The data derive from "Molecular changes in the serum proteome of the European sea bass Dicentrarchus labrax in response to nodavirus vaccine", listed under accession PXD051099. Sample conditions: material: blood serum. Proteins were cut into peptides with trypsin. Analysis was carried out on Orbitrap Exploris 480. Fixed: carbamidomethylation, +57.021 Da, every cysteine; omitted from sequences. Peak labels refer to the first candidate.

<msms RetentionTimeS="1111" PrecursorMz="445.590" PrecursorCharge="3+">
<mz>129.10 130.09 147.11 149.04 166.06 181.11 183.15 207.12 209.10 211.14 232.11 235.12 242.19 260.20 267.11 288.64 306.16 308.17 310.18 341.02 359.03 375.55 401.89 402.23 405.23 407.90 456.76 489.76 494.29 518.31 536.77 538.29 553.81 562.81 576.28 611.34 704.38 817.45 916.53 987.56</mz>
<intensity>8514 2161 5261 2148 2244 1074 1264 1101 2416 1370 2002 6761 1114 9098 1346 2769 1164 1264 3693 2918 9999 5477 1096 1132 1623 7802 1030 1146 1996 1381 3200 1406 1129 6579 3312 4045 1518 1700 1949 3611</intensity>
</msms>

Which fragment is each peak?
147.11 -> y1 +K | 310.18 -> y2 +Y | 576.28 -> y4 +HE | 288.64 -> y4(2+) | 704.38 -> y5 +K | 817.45 -> y6 +I | 916.53 -> y7 +V | 987.56 -> y8 +A | 494.29 -> y8(2+) | 562.81 -> y9(2+) +H | 375.55 -> y9(3+) | 611.34 -> y10(2+) +P | 407.90 -> y10(3+) | 211.14 -> b2 +IP | 518.31 -> b5 +HAV | 129.10 -> y1-H2O | 130.09 -> y1-NH3 | 553.81 -> y9-H2O(2+) | 183.15 -> a2 | 306.16 -> int. PHA | 308.17 -> int. HAV | 405.23 -> int. PHAV

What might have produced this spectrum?
IPHAVIKHEYK
Reliability: 99%